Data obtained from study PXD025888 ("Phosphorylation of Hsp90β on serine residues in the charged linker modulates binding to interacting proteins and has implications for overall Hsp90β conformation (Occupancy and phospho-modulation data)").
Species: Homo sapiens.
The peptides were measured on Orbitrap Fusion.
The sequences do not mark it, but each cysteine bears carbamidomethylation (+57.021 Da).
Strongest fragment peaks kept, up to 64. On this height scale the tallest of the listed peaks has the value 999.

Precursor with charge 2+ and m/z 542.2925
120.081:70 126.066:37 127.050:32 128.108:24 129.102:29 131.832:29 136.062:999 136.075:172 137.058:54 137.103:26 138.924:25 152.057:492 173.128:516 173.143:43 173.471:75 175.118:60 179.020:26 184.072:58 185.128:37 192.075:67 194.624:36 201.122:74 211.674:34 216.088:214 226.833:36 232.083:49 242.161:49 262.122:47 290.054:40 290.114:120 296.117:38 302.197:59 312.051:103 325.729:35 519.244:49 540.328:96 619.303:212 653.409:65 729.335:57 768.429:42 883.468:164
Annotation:
a2 173.128
b2 201.122
y2 242.161
y6 540.328
y7 653.409
b8 729.335
y8 768.429
y9 883.468
Rank 1: SIDDIGGALSK[Label:13C(6)15N(2)]
Confidence in the match: high, 99%
Monoisotopic mass: 1082.5699 Da; Intensity explained: 24%; Cleavages seen: 6 of 10; Protein: Hemoglobin subunit zeta (HBZ, P02008); Location: 73-83; Measured neutral mass: 1082.570 Da